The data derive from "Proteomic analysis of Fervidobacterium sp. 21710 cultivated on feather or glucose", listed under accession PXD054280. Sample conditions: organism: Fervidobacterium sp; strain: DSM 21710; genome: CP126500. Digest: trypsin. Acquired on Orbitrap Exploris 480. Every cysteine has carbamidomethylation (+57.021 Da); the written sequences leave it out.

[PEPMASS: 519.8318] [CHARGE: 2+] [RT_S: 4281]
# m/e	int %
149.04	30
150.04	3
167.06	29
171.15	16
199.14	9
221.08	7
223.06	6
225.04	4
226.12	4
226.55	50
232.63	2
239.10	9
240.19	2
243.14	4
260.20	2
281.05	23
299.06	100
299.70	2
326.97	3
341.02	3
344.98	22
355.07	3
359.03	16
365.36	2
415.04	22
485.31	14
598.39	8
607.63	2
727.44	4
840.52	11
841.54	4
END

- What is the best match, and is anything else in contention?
  VVLELPQIK
How sure: 0.99

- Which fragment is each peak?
  a2 171.15
b2 199.14
y2 260.20
y5 2+ 299.70
y4 485.31
y5 598.39
y6 727.44
y7 840.52

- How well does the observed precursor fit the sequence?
  Taking 519.8315 as the calculated m/z, the error equals +0.5 ppm.

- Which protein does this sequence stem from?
  Fervidolysin (fls, Q93LQ6, Fervidobacterium pennivorans), residues 83 to 91 (shared; other genes: 2).

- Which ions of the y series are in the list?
  y2, y4, y5, y6 and y7.